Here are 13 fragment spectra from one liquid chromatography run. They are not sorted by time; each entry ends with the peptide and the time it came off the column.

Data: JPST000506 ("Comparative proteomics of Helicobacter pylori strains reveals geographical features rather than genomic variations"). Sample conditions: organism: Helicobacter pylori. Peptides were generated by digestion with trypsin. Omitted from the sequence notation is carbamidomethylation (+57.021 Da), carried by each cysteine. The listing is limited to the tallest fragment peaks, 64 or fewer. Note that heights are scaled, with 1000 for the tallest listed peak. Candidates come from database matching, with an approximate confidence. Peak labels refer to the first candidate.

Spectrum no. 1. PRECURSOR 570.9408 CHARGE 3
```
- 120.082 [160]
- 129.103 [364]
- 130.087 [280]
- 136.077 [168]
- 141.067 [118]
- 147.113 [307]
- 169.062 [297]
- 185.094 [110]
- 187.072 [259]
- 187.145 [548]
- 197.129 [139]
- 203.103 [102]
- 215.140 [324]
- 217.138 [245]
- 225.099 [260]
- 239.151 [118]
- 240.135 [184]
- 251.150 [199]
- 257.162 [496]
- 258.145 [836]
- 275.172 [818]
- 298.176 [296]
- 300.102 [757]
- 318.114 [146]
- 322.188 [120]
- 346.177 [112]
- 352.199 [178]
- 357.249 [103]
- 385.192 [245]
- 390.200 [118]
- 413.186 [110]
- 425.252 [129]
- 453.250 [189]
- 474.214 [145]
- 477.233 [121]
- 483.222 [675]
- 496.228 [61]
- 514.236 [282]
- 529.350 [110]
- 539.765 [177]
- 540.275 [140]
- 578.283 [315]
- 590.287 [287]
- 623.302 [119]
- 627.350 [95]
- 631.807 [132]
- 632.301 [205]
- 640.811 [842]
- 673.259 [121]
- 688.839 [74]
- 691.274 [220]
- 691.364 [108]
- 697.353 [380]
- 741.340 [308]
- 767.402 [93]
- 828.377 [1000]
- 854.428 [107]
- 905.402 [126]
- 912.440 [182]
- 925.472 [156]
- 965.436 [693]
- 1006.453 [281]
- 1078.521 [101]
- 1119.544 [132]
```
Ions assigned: y1 +K at 147.11, y2 +Q at 275.17, y3 +D at 390.20, y4 +S at 477.23, y5 +T at 578.28, y6 +Y at 741.34, y7 +S at 828.38, y8 +H at 965.44, y8²⁺ at 483.22, y9 +I at 1078.52, y9²⁺ at 539.77, y10²⁺ +T at 590.29, y11²⁺ +T at 640.81, y12²⁺ +L at 697.35, b2 +EG at 187.07, b3 +M at 318.11, y1-H2O at 129.10, y1-NH3 at 130.09, y2-H2O at 257.16, y2-NH3 at 258.15, y8-H2O²⁺ at 474.21, y11-H2O²⁺ at 631.81, y11-NH3²⁺ at 632.30, y12-NH3²⁺ at 688.84, b2-H2O at 169.06, b3-H2O at 300.10, b4-H2O at 413.19, b5-H2O at 514.24, int(TT-H2O) at 185.09, int(LT-CO) at 187.15, int(LT-H2O) at 197.13, int(TT) at 203.10, int(LT) at 215.14, int(HS) at 225.10, int(IH) at 251.15, int(TIH) at 352.20, int(TTIH) at 453.25, imm Y at 136.08
Putative peptide: EGMLTTIHSYTSDQK
Posterior probability: 99%
Lower-ranked matches: nothing close
RT: 114.4 min

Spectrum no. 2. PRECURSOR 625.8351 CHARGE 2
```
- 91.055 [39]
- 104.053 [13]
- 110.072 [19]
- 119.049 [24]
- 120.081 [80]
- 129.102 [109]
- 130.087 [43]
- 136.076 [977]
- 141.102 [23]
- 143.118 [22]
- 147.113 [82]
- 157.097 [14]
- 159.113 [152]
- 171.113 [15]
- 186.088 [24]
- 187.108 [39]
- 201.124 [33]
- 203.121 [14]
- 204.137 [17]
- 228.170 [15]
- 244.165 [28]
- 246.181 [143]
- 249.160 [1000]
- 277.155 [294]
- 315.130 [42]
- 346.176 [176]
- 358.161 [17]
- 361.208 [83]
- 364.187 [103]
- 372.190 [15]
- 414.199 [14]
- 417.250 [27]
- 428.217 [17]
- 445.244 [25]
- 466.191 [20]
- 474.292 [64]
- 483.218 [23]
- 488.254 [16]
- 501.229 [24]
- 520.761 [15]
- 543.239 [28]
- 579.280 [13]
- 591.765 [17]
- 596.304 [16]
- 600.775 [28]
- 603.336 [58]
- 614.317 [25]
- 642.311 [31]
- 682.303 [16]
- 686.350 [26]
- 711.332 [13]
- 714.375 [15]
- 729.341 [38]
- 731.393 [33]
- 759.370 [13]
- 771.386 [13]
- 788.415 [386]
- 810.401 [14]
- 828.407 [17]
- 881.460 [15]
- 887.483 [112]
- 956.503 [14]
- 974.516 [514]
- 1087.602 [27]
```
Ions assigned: y1 +K at 147.11, y2 +V at 246.18, y3 +D at 361.21, y4 +I at 474.29, y5 +E at 603.34, y6 +Q at 731.39, y7 +G at 788.42, y8 +V at 887.48, y9 +S at 974.52, y10 +L at 1087.60, b2 +YL at 277.16, b3 +S at 364.19, y1-H2O at 129.10, y1-NH3 at 130.09, y2-H2O at 228.17, y7-NH3 at 771.39, y9-H2O at 956.50, b3-H2O at 346.18, b4-H2O at 445.24, b7-H2O at 759.37, a2 at 249.16, int(VG) at 157.10, int(SV-CO) at 159.11, int(GQ) at 186.09, int(SV) at 187.11, int(LS) at 201.12, int(GQE) at 315.13, int(EID) at 358.16, int(SVGQ) at 372.19, int(VGQE) at 414.20, int(GQEI) at 428.22, imm Y at 136.08
Putative peptide: YLSVGQEIDVK
Posterior probability: 99%
Lower-ranked matches: nothing close
RT: 119.0 min

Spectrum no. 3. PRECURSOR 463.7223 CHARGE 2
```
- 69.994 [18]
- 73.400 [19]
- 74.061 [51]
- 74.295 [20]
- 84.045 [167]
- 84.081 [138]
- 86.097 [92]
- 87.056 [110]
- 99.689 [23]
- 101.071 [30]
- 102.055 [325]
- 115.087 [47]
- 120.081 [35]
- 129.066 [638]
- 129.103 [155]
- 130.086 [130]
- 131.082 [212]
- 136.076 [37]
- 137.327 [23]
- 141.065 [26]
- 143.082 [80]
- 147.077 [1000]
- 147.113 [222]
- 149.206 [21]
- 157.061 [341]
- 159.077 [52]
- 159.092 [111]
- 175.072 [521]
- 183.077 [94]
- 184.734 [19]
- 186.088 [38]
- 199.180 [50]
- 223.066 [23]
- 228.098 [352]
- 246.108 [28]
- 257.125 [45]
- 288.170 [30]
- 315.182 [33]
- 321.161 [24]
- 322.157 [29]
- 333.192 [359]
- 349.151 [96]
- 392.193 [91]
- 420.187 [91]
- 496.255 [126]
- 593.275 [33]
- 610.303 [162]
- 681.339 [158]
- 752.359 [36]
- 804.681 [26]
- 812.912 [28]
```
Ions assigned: y1 +K at 147.11, y2 +W at 333.19, y3 +Y at 496.26, y4 +N at 610.30, y5 +A at 681.34, b2 +SS at 175.07, b3 +A at 246.11, y1-H2O at 129.10, y1-NH3 at 130.09, y2-H2O at 315.18, y4-NH3 at 593.28, b2-H2O at 157.06, b3-H2O at 228.10, a2 at 147.08, int(AA-CO) at 115.09, int(SA-CO) at 131.08, int(SA-H2O) at 141.07, int(AA) at 143.08, int(SA) at 159.08, int(AN) at 186.09, int(AAN) at 257.13, int(ANY) at 349.15, int(AANY) at 420.19, imm K-NH3 at 84.08, imm N at 87.06, imm Y at 136.08, imm W at 159.09
Putative peptide: SSAANYWK
Posterior probability: 99%
Lower-ranked matches: nothing close
RT: 19.9 min

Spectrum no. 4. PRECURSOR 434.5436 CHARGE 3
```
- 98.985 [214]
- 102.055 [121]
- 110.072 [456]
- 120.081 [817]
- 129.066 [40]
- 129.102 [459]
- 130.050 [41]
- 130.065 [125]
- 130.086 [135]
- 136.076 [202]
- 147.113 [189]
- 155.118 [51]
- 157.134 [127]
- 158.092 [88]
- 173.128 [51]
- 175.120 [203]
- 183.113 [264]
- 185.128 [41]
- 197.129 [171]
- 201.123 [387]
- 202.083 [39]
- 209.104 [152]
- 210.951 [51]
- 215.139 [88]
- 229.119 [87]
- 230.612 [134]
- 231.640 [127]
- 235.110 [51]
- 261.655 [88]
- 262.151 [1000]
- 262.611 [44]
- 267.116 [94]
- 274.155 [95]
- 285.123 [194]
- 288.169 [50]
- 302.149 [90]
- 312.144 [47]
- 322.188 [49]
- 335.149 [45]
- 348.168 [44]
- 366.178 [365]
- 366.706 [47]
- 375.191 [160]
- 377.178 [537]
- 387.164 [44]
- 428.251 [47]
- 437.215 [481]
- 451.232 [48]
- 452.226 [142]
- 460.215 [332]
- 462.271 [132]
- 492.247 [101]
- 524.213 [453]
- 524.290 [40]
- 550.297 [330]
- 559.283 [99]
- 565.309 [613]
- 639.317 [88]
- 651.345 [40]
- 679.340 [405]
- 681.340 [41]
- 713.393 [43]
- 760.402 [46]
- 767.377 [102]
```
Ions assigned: y1 +R at 175.12, y2 +S at 262.15, y3 +D at 377.18, y4 +M[Oxidation] at 524.21, y4²⁺ at 262.61, y5²⁺ +V at 312.14, b2 +DI at 229.12, b3 +H at 366.18, b4 +A at 437.22, b5 +L at 550.30, b6 +E at 679.34, y1-NH3 at 158.09, y4-CH4SO²⁺ at 230.61, y5-CH4SO at 559.28, y8-NH3²⁺ at 460.22, b3-H2O at 348.17, b7-H2O at 760.40, a2 at 201.12, a6 at 651.35, int(AL-CO) at 157.13, int(AL) at 185.13, int(HA) at 209.10, int(IHA) at 322.19, int(HALE) at 451.23, imm E at 102.06, imm H at 110.07
Putative peptide: DIHALEVM[Oxidation]DSR
Posterior probability: 99%
Lower-ranked matches: nothing close
RT: 51.9 min

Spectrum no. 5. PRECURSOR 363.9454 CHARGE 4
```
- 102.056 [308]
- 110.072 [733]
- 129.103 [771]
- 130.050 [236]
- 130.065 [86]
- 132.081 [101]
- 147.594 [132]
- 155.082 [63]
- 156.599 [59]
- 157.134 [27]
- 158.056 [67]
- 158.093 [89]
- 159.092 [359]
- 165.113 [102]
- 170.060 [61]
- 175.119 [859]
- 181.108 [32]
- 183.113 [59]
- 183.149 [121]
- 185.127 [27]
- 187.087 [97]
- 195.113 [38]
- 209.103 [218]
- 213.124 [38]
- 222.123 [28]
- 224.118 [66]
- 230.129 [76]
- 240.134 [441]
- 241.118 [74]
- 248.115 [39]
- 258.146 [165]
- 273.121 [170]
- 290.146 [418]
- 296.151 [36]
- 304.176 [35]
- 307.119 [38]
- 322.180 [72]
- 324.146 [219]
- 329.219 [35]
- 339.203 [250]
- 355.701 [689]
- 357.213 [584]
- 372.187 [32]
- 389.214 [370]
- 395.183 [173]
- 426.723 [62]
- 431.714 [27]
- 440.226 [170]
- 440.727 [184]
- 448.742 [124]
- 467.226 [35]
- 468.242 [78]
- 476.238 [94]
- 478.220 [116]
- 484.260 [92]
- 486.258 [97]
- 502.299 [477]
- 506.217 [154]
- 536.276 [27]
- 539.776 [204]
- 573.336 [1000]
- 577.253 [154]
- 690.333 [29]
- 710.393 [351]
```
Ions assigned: y1 +R at 175.12, y2 +D at 290.15, y3 +V at 389.21, y3²⁺ at 195.11, y4 +L at 502.30, y5 +A at 573.34, y6 +H at 710.39, y6²⁺ at 355.70, y7²⁺ +W at 448.74, y8²⁺ +A at 484.26, b2 +KE at 258.15, b3 +V at 357.21, b4 +E at 486.26, b6²⁺ +AW at 372.19, b8²⁺ +HA at 476.24, y1-NH3 at 158.09, y2-NH3 at 273.12, y7-NH3²⁺ at 440.23, y9-H2O²⁺ at 539.78, b2-H2O at 240.13, b2-NH3 at 241.12, b3-H2O at 339.20, b4-H2O at 468.24, b7-H2O²⁺ at 431.71, a3 at 329.22, int(AL-CO) at 157.13, int(HA-CO) at 181.11, int(AL) at 185.13, int(HA) at 209.10, int(WH-CO) at 296.15, int(WH) at 324.15, int(AWH) at 395.18, imm E at 102.06, imm H at 110.07, imm W at 159.09, y7-NH3²⁺ 13C at 440.73
Putative peptide: KEVEAWHALVDR
Posterior probability: 99%
Lower-ranked matches: nothing close
RT: 100.8 min

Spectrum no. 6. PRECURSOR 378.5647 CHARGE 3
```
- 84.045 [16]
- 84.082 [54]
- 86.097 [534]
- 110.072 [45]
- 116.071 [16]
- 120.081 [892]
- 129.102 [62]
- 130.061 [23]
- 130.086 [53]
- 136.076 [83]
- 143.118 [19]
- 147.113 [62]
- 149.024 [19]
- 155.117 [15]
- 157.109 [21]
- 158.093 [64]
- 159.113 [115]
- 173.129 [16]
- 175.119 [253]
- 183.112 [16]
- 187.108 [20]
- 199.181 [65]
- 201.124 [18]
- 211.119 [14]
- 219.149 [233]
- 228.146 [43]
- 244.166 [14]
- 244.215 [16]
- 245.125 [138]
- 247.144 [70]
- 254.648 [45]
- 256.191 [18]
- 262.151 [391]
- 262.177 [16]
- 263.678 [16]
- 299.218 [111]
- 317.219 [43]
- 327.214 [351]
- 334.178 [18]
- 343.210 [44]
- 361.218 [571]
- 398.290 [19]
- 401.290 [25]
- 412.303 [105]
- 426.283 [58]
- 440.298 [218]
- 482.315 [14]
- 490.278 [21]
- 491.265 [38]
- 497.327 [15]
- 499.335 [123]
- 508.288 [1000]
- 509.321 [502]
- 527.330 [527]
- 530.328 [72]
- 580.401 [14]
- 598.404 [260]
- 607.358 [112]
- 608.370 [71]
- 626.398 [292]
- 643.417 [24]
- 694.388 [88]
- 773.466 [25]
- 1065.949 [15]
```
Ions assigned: y1 +R at 175.12, y2 +S at 262.15, y3 +V at 361.22, y4 +F at 508.29, y4²⁺ at 254.65, y5 +V at 607.36, y6 +S at 694.39, b2 +RA at 228.15, b3 +V at 327.21, b4 +I at 440.30, b5 +S at 527.33, b6 +V at 626.40, b7 +F at 773.47, y1-H2O at 157.11, y1-NH3 at 158.09, y2-NH3 at 245.13, y3-H2O at 343.21, y4-H2O at 490.28, y4-NH3 at 491.27, b2-NH3 at 211.12, b5-H2O at 509.32, a3 at 299.22, a4 at 412.30, a5 at 499.34, a6 at 598.40, int(SV-CO) at 159.11, int(IS-CO) at 173.13, int(IS-H2O) at 183.11, int(SV) at 187.11, int(IS) at 201.12, int(VF-CO) at 219.15, int(VF) at 247.14, int(SVF) at 334.18, imm L/I at 86.10, imm F at 120.08
Putative peptide: RAVISVFVSR
Posterior probability: 99%
Lower-ranked matches: nothing close
RT: 98.5 min

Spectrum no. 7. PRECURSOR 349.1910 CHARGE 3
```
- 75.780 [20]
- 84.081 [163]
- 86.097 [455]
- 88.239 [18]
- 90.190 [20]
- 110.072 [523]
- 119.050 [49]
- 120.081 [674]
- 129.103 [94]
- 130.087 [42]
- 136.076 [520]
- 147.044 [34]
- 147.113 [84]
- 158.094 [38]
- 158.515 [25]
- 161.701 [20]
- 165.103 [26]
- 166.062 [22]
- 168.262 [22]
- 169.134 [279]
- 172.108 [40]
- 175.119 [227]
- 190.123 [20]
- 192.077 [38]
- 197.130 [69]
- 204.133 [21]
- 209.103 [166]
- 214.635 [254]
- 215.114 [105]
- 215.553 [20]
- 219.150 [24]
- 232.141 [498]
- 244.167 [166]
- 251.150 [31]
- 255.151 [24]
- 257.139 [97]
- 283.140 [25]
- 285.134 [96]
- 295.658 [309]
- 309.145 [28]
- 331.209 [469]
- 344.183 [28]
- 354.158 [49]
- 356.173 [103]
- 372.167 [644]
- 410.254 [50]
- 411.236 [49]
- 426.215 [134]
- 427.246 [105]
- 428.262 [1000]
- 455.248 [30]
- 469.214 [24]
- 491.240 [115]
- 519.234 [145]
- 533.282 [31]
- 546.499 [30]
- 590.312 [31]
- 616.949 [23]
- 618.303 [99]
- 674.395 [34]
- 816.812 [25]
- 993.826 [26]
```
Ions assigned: y1 +R at 175.12, y2 +G at 232.14, y3 +V at 331.21, y4 +P at 428.26, y4²⁺ at 214.64, y6 +FV at 674.40, b3 +YAH at 372.17, b4 +F at 519.23, b5 +V at 618.30, y1-NH3 at 158.09, y2-NH3 at 215.11, y4-H2O at 410.25, y4-NH3 at 411.24, b3-H2O at 354.16, a4 at 491.24, a5 at 590.31, int(VP-CO) at 169.13, int(VP) at 197.13, int(AH) at 209.10, int(HF-CO) at 257.14, int(HF) at 285.13, int(AHF) at 356.17, imm H at 110.07, imm F at 120.08, imm Y at 136.08
Putative peptide: YAHFVPVGR
Posterior probability: 99%
Lower-ranked matches: nothing close
RT: 39.1 min

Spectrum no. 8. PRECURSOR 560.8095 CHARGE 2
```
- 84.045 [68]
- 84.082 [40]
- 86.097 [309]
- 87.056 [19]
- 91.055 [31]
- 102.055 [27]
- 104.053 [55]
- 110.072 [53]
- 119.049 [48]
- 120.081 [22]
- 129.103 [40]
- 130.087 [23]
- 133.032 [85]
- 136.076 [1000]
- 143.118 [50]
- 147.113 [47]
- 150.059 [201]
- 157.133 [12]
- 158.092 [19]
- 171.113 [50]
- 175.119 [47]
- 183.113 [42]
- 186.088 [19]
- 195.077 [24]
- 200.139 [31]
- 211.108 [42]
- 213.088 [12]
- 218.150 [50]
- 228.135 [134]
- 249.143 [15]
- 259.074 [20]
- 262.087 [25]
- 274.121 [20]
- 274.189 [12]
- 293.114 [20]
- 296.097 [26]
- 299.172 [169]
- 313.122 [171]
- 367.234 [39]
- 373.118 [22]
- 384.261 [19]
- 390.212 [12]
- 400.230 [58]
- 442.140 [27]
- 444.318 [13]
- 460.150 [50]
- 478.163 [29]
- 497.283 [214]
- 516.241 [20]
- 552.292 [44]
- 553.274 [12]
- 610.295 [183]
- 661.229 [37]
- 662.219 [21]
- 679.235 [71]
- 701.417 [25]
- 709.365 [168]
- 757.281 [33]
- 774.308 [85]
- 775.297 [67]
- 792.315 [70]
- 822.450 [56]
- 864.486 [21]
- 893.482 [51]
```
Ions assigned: y1 +R at 175.12, y3 +SQ at 390.21, y4 +Y at 553.27, y5 +G at 610.30, y6 +V at 709.37, y7 +L at 822.45, y8 +A at 893.48, b2 +LN at 228.14, b3 +A at 299.17, y1-NH3 at 158.09, b2-NH3 at 211.11, a2 at 200.14, p-NH3²⁺ at 552.29, int(NA) at 186.09, imm Q-NH3 at 84.05, imm L/I at 86.10, imm N at 87.06, imm Y at 136.08
Putative peptide: LNALVGYSQR
Posterior probability: 99%
Lower-ranked matches: nothing close
RT: 66.5 min

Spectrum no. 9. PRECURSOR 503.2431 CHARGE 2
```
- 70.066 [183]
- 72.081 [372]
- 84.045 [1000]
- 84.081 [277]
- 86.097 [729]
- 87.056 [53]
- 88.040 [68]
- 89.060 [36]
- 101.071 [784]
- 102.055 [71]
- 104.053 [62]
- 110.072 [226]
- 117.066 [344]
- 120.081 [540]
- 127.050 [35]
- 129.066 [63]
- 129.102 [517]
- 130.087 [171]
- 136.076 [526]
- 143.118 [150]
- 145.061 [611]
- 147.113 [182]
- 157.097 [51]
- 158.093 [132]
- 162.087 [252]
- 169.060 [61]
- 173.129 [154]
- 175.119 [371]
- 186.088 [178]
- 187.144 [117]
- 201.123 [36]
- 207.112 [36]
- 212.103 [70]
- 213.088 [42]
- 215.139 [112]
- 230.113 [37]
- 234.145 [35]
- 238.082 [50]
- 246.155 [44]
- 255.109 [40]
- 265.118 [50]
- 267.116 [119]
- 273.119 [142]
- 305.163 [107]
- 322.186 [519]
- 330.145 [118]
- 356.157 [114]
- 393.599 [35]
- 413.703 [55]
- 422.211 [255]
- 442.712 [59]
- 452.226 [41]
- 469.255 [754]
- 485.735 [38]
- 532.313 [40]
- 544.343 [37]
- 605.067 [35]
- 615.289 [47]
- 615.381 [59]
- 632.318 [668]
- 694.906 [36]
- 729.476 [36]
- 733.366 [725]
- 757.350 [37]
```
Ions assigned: y1 +R at 175.12, y2 +F at 322.19, y3 +F at 469.26, y4 +Y at 632.32, y5 +T at 733.37, b2 +SG at 145.06, b3 +Q at 273.12, y1-NH3 at 158.09, y2-NH3 at 305.16, y3-NH3 at 452.23, y4-NH3 at 615.29, y6-H2O²⁺ at 422.21, b2-H2O at 127.05, b3-H2O at 255.11, b4-H2O at 356.16, a2 at 117.07, int(GQ) at 186.09, int(QT-H2O) at 212.10, int(QT) at 230.11, int(TY) at 265.12, imm Q-NH3 at 84.05, imm Q at 101.07, imm F at 120.08, imm Y at 136.08
Putative peptide: SGQTYFFR
Posterior probability: 99%
Lower-ranked matches: nothing close
RT: 97.8 min

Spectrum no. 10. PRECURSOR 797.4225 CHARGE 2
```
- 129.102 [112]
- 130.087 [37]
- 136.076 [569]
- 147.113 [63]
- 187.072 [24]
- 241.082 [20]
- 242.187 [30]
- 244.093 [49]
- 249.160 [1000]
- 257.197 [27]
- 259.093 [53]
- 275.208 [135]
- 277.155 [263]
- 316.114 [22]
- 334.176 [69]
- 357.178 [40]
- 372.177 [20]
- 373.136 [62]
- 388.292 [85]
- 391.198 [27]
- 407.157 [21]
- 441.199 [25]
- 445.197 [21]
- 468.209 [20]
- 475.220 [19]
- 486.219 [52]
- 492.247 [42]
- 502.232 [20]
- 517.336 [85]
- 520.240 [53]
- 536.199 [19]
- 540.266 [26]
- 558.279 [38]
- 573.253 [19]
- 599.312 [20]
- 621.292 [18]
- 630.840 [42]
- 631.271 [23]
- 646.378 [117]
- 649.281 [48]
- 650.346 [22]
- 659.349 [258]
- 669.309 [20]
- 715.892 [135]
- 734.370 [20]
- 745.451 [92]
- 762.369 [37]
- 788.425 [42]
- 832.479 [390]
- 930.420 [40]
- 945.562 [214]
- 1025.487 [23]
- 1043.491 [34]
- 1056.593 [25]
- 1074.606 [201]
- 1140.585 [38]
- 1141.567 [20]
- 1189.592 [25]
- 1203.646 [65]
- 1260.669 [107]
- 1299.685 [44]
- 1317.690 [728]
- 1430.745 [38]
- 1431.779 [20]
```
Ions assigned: y1 +K at 147.11, y2 +K at 275.21, y3 +I at 388.29, y4 +E at 517.34, y5 +E at 646.38, y6 +V at 745.45, y7 +S at 832.48, y8 +L at 945.56, y9 +E at 1074.61, y10 +E at 1203.65, y11 +G at 1260.67, y11²⁺ at 630.84, y12 +G at 1317.69, y12²⁺ at 659.35, y13²⁺ +L at 715.89, b2 +YL at 277.16, b3 +G at 334.18, b4 +G at 391.20, b5 +E at 520.24, b6 +E at 649.28, b7 +L at 762.37, y1-H2O at 129.10, y1-NH3 at 130.09, y2-H2O at 257.20, y9-H2O at 1056.59, y12-H2O at 1299.69, y12-H2O²⁺ at 650.35, b5-H2O at 502.23, b6-H2O at 631.27, a2 at 249.16, a5 at 492.25, a6 at 621.29, a7 at 734.37, int(GE) at 187.07, int(EE-H2O) at 241.08, int(IK) at 242.19, int(GGE) at 244.09, int(EE) at 259.09, int(GEE) at 316.11, int(LGGE) at 357.18, int(EEL) at 372.18, int(GGEE) at 373.14, int(SVEE) at 445.20, imm Y at 136.08
Putative peptide: YLGGEELSVEEIKK
Posterior probability: 99%
Lower-ranked matches: nothing close
RT: 115.8 min

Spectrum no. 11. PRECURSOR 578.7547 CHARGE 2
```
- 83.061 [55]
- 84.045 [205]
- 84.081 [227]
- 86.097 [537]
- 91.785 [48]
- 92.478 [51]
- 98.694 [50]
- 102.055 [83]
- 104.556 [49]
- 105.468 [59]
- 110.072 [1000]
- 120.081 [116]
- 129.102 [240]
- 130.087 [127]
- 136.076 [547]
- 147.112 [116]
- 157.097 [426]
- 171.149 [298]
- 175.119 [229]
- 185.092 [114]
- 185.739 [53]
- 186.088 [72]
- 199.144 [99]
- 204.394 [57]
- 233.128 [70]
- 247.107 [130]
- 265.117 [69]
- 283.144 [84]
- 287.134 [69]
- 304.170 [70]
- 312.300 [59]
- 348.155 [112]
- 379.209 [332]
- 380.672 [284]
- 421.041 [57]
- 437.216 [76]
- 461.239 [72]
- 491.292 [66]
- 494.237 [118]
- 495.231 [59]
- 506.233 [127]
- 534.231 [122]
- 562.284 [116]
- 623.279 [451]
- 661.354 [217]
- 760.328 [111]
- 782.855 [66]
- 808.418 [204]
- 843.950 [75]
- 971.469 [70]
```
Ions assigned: y1 +R at 175.12, y3 +GF at 379.21, y4 +D at 494.24, y5 +E at 623.28, y6²⁺ +H at 380.67, y7²⁺ +L at 437.22, b5 at 534.23, a1 at 84.05, a5 at 506.23, imm L/I at 86.10, imm E at 102.06, imm H at 110.07, imm F at 120.08
Putative peptide: [Gln->pyro-Glu]-QGDLHEDGFR
Posterior probability: 99%
Lower-ranked matches: nothing close
RT: 50.6 min

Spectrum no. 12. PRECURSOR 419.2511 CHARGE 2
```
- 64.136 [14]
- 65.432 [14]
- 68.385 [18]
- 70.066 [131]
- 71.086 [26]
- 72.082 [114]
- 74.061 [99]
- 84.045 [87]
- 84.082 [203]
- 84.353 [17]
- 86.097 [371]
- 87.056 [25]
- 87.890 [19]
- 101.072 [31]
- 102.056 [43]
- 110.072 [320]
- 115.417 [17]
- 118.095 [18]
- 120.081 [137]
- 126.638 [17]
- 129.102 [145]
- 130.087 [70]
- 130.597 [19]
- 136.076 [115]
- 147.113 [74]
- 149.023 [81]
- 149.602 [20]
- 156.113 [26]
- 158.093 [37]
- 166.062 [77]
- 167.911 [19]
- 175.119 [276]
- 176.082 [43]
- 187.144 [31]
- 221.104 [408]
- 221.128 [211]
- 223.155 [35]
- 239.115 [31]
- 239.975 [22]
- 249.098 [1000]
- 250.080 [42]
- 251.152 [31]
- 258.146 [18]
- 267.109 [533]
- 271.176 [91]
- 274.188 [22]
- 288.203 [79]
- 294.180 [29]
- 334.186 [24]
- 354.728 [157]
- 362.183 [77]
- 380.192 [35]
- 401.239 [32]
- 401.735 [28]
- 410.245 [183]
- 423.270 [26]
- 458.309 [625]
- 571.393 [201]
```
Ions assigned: y1 +R at 175.12, y2 +I at 288.20, y4 +GI at 458.31, y5 +L at 571.39, y6²⁺ +H at 354.73, b2 +EH at 267.11, b3 +L at 380.19, y1-NH3 at 158.09, y2-NH3 at 271.18, b2-H2O at 249.10, b3-H2O at 362.18, a1 at 102.06, a2 at 239.12, p-H2O²⁺ at 410.25, int(HL-CO) at 223.16, int(HL) at 251.15, imm E-H2O at 84.05, imm L/I at 86.10, imm H at 110.07
Putative peptide: EHLGIIR
Posterior probability: 98%
Lower-ranked matches: nothing close
RT: 12.6 min

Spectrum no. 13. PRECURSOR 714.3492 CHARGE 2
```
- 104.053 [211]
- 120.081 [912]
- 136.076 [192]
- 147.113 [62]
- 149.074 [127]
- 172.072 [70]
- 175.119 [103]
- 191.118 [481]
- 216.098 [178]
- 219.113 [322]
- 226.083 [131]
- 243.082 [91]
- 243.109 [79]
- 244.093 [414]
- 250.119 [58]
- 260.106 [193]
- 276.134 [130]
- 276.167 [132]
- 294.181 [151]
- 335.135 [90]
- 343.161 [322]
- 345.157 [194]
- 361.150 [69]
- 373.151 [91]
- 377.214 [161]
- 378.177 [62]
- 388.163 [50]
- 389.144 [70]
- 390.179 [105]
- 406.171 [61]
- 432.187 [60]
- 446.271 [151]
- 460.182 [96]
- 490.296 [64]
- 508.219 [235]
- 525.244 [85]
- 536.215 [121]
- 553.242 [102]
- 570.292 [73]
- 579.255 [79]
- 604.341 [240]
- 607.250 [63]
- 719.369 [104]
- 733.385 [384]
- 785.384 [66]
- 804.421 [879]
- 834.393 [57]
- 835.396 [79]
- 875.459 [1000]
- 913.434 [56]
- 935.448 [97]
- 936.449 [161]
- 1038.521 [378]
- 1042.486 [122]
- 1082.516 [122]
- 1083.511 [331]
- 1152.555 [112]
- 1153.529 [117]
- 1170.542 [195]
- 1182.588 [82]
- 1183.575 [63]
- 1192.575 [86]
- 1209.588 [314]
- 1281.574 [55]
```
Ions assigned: y1 +R at 175.12, y2 +T at 276.17, y3 +T at 377.21, y4 +L at 490.30, y5 +N at 604.34, y6 +E at 733.39, y7 +A at 804.42, y8 +A at 875.46, y9 +Y at 1038.52, y11 +GN at 1209.59, b2 +FA at 219.11, b3 +G at 276.13, b4 +N at 390.18, b5 +Y at 553.24, b4-NH3 at 373.15, b5-NH3 at 536.22, b6-NH3 at 607.25, a2 at 191.12, a5 at 525.24, int(GN) at 172.07, int(EN-CO) at 216.10, int(EN-H2O) at 226.08, int(AGN) at 243.11, int(EN) at 244.09, int(GNY) at 335.14, int(AGNY) at 406.17, imm F at 120.08, imm Y at 136.08
Putative peptide: FAGNYAAENLTTR
Posterior probability: 99%
Lower-ranked matches: nothing close
Probable second peptide in the scan: MQQEQNTFEFK/2 at m/z 715.32, with y1 at 147.11, b2 at 260.11, y2 at 294.18, b3 at 388.16, y4 at 570.29, y6 at 785.38, y8 at 1042.49, y9 at 1170.54
RT: 83.8 min